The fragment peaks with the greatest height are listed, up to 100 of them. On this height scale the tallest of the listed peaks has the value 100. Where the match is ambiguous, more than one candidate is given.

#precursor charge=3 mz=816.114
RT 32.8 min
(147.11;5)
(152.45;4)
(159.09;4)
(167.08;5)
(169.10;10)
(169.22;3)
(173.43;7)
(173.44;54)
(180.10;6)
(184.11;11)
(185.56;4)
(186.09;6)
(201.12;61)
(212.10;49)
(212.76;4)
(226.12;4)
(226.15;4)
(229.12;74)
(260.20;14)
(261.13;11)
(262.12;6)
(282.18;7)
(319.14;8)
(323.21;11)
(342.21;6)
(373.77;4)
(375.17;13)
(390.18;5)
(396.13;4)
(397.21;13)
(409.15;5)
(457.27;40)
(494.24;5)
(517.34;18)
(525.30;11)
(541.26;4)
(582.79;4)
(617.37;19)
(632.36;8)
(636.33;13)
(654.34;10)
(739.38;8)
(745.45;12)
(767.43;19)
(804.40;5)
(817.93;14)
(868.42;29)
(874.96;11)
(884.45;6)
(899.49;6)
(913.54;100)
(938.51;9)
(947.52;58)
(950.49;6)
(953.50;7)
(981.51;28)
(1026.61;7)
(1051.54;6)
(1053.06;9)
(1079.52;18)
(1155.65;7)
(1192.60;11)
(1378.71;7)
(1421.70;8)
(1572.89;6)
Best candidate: DLLPNPPKTWEEIPALDKELK, probability 99%
Modified residues: none | Chemical formula: C113H180N26O34 | Monoisotopic mass: 2445.3155 Da | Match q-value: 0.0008 | Protein's organism: Escherichia coli | Order not fixed by the main ion series: D1-L2, P4-N5, P6-E11, P14-A15, K18-E19
Identified fragments: y1 at 147.11, Imm-W at 159.09, internal-PA at 169.10, internal-PN-CO at 184.11, a2 at 201.12, internal-PN at 212.10, internal-PK at 226.15, b2 at 229.12, y2 at 260.20, internal-IPA at 282.18, internal-PPK at 323.21, b3 at 342.21, internal-PALD at 397.21, y8^2 at 457.27, y4 at 517.34, internal-PALDK at 525.30, y5 at 632.36, internal-PALDKE at 654.34, internal-PPKTWE at 739.38, y6 at 745.45, b16-NH3^2 at 899.49, y8 at 913.54, y16-H2O^2 at 938.51, y16^2 at 947.52, y9 at 1026.61, y18^2 at 1053.06, y10 at 1155.65

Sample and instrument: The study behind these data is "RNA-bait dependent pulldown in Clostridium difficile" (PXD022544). The sample originates from Clostridioides difficile 630. Bait RNAs coupled to adaptor-biotin streptavidin Dynabeads M-270; lysate applied, washed, eluted with LDS sample buffer; LC-MS/MS on Orbitrap Fusion. Sample details: strain: 630; material: cell lysate; extract: RNA-bait pull-down eluate (streptavidin beads). Enzyme: trypsin. Instrument used: Orbitrap Fusion. Fragmentation used: HCD.